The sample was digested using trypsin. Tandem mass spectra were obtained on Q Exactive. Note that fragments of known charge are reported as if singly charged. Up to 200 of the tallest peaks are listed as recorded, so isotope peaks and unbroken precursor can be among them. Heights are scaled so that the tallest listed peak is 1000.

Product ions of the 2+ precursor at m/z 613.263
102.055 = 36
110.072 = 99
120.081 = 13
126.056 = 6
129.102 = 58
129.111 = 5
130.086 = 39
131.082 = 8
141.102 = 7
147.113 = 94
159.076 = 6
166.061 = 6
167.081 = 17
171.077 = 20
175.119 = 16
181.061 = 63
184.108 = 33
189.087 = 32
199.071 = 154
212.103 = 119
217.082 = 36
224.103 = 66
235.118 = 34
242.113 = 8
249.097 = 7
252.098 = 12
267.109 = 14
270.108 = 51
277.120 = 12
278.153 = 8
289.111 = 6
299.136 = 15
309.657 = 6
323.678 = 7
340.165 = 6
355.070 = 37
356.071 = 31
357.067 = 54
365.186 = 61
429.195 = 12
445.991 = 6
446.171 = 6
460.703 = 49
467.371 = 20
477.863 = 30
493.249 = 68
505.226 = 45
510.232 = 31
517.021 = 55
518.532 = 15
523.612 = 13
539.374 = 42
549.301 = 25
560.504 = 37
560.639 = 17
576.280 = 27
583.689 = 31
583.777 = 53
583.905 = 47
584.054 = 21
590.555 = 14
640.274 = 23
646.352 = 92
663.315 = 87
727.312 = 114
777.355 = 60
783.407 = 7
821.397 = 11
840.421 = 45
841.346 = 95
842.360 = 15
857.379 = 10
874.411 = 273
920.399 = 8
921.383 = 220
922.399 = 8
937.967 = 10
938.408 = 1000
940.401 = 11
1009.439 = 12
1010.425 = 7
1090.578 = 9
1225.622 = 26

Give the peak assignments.
- y1 +K, 147.11
- y2 +M, 278.15
- y3 +S, 365.19
- y5 +GA, 493.25
- y6 +M[Oxidation], 640.27
- y7 +S, 727.31
- y9 +PN, 938.41
- y10 +A, 1009.44
- y10^2, 505.23
- b2 +ES, 217.08
- y1-H2O, 129.10
- y1-NH3, 130.09
- y6-CH4SO, 576.28
- y7-CH4SO, 663.32
- y8-CH4SO, 777.36
- y9-CH4SO, 874.41
- y9-H2O, 920.40
- y9-NH3, 921.38
- y9-H2O^2, 460.70
- b2-H2O, 199.07
- b3-H2O, 270.11
- a1, 102.06
- a2, 189.09
- int SA-CO, 131.08
- int SA, 159.08
- int PN-CO, 184.11
- int PN, 212.10
- int PNS, 299.14
- int PNSM[Oxidation], 446.17

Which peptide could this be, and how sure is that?
ESAPNSM[Oxidation]GASMK, confident

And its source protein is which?
60S ribosomal protein L12, putative (Tb09.211.4550, Q38D53), residues 170 to 181; the same sequence is also encoded elsewhere (other genes: 1).

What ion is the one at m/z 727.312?
The annotation at m/z 727.312 is y7, which stands for the last 7 residues (SMGASMK), charge 1+.

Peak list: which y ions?
y1, y2, y3, y5, y6, y7, y9 and y10.

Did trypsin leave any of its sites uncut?
None.